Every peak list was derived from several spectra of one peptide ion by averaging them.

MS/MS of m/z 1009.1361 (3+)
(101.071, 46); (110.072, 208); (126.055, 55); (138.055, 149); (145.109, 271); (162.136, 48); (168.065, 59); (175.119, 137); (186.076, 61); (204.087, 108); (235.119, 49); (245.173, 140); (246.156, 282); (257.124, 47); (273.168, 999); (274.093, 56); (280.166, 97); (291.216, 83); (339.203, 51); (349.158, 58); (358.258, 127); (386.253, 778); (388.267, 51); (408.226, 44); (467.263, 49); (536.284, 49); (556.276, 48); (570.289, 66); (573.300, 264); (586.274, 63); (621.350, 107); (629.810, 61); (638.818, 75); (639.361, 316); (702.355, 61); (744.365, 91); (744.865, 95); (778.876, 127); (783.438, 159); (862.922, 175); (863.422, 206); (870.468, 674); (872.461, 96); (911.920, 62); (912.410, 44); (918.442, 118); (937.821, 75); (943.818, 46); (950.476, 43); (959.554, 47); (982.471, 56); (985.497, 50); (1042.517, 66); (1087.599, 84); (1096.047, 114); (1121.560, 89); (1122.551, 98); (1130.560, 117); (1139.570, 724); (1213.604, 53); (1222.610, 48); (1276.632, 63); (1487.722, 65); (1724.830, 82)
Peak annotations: {"101.071": "imm Q", "110.072": "imm H", "145.109": "cleaved tag", "175.119": "y(1)", "235.119": "int. HP", "245.173": "a(1)", "246.156": "y(2)", "257.124": "int. QQ", "273.168": "b(1)", "339.203": "int. PLQ", "349.158": "int. PNH", "358.258": "a(2)", "386.253": "b(2)", "467.263": "int. PLQQ", "556.276": "y(5)-NH3", "570.289": "y(11)++", "573.300": "y(5)", "629.810": "y(12)-H2O++", "638.818": "y(12)++", "639.361": "b(5)-H3PO4", "744.365": "y(14)++", "744.865": "y(14)++ isotope", "778.876": "y(15)-H3PO4++", "783.438": "y(7)", "862.922": "y(17)-H3PO4++", "863.422": "y(17)-H3PO4++ isotope", "870.468": "y(8)", "985.497": "y(9)", "1042.517": "y(10)", "1096.047": "y(21)-H3PO4++", "1121.560": "y(11)-H2O", "1122.551": "y(11)-NH3", "1139.570": "y(11)", "1276.632": "y(12)", "1487.722": "y(14)", "1724.830": "y(17)-H3PO4"}
Peptide call: [iTRAQ4plex]-QIPSS[Phospho]PLQQPAS[Phospho]PNHPGDSPLPTEAR (probable) / [iTRAQ4plex]-QIPS[Phospho]SPLQQPAS[Phospho]PNHPGDSPLPTEAR (outside chance)
Too few site-determining ions to place the modification firmly.
Chemical formula: C121[13C]3H199N36[15N]O47P2
Share of listed intensity explained: 78%

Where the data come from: Material from Mus musculus was analysed. Precursor fragmentation: HCD.